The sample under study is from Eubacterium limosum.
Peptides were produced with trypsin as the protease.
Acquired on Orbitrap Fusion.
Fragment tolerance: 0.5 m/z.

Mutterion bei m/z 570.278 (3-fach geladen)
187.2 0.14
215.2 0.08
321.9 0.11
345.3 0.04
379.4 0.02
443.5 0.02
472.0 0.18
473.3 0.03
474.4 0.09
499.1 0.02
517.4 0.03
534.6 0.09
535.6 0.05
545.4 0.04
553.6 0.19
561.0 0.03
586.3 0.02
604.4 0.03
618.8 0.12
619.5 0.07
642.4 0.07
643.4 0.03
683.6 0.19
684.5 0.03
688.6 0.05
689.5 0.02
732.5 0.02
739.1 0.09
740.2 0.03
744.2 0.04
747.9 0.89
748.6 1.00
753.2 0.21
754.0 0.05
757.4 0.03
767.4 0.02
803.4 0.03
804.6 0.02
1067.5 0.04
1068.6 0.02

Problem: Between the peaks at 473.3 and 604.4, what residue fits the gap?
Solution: A gap of 131.1 fits methionine (M), residue mass 131.0.

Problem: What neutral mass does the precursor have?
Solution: The value is 1707.812 Da, the product of (m/z − 1.00728) and 3.

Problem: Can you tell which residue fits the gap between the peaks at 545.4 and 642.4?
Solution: The residue matching the gap of 97.0 is proline (P), residue mass 97.1.

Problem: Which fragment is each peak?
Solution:
- y3 +AVR, 345.3
- y4 +E, 474.4
- y5 +A, 545.4
- y6 +P, 642.4
- y6++, 321.9
- y7 +D, 757.4
- y7++, 379.4
- y8++ +K, 443.5
- y9++ +G, 472.0
- y10++ +Y, 553.6
- y12++ +EM, 683.6
- y13++ +E, 747.9
- b2 +TI, 215.2
- b4 +EE, 473.3
- b5 +M, 604.4
- b6 +Y, 767.4
- b9 +GKD, 1067.5
- b9++, 534.6
- y13-H2O++, 739.1
- b5-H2O, 586.3
- a2, 187.2
- y11++ or b11++, 618.8
- y6 iso1, 643.4
- b9 iso1, 1068.6

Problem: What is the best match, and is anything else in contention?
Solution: TIEEMYGKDPAEAVR
Confidence: 0.99